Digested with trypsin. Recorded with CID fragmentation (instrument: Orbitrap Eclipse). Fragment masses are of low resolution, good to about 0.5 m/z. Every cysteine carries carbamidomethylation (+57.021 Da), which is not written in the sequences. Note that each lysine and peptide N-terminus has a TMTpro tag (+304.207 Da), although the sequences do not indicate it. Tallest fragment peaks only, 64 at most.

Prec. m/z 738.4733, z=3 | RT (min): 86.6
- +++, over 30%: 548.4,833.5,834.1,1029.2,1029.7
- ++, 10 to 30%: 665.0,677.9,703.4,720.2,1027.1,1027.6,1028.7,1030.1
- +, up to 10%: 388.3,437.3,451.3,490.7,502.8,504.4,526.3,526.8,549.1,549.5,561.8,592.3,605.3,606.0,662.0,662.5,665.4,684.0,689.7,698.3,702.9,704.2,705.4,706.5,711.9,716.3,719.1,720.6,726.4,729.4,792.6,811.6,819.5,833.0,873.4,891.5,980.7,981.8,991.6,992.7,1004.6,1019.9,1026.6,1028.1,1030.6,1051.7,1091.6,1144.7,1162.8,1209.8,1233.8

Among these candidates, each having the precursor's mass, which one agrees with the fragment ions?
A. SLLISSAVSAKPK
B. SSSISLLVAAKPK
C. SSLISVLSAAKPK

The answer is C, SSLISVLSAAKPK.

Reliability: 99%
Ions assigned:
833.5 → b11²⁺
548.4 → y2
705.4 → b4
702.9 → y8-H2O²⁺ or y8-NH3²⁺
437.3 → b6-H2O²⁺
1051.7 → y4
1004.6 → b7
1233.8 → b10
980.7 → y3
662.0 → y7²⁺
792.6 → b5
891.5 → b6
1162.8 → b9
811.6 → y10²⁺
592.3 → b3
1209.8 → y6
981.8 → y3 13C
1091.6 → b8